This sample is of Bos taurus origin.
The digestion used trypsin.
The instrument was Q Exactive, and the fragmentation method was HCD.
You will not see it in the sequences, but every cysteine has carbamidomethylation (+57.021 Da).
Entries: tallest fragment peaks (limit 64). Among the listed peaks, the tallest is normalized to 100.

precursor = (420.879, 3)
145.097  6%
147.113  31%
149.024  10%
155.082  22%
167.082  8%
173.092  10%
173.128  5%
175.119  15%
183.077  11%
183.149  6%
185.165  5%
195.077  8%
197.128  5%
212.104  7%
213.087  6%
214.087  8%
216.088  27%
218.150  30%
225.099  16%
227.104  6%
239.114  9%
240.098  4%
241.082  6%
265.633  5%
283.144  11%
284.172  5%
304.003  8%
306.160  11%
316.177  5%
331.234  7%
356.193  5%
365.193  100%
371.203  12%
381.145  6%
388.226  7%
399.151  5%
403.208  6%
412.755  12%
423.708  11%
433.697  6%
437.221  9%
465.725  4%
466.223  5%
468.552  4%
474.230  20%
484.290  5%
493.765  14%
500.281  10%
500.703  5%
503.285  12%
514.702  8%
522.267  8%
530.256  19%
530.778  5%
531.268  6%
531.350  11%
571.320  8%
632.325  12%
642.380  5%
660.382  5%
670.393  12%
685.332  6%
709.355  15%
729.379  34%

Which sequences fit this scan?
EALTHSFQEAK
How sure: 99%

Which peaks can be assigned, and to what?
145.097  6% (n/a)
147.113  31% (y1)
149.024  10% (n/a)
155.082  22% (n/a)
167.082  8% (n/a)
173.092  10% (a2)
173.128  5% (n/a)
175.119  15% (n/a)
183.077  11% (b2-18)
183.149  6% (n/a)
185.165  5% (n/a)
195.077  8% (n/a)
197.128  5% (n/a)
212.104  7% (n/a)
213.087  6% (n/a)
214.087  8% (n/a)
216.088  27% (n/a)
218.150  30% (y2)
225.099  16% (n/a)
227.104  6% (n/a)
239.114  9% (n/a)
240.098  4% (n/a)
241.082  6% (n/a)
265.633  5% (n/a)
283.144  11% (n/a)
284.172  5% (n/a)
304.003  8% (n/a)
306.160  11% (n/a)
316.177  5% (n/a)
331.234  7% (n/a)
356.193  5% (n/a)
365.193  100% (n/a)
371.203  12% (n/a)
381.145  6% (n/a)
388.226  7% (n/a)
399.151  5% (n/a)
403.208  6% (n/a)
412.755  12% (n/a)
423.708  11% (y7^2)
433.697  6% (n/a)
437.221  9% (n/a)
465.725  4% (y8-17^2)
466.223  5% (y8-17^2 isotope)
468.552  4% (n/a)
474.230  20% (y8^2)
484.290  5% (n/a)
493.765  14% (n/a)
500.281  10% (n/a)
500.703  5% (n/a)
503.285  12% (n/a)
514.702  8% (n/a)
522.267  8% (y9-17^2)
530.256  19% (n/a)
530.778  5% (y9^2)
531.268  6% (n/a)
531.350  11% (n/a)
571.320  8% (n/a)
632.325  12% (n/a)
642.380  5% (n/a)
660.382  5% (n/a)
670.393  12% (n/a)
685.332  6% (n/a)
709.355  15% (y6)
729.379  34% (n/a)

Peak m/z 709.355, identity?
m/z: 709.355 | Ion: y6 | Description: the last 6 residues (SFQEAK), charge 1+

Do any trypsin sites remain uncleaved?
None present.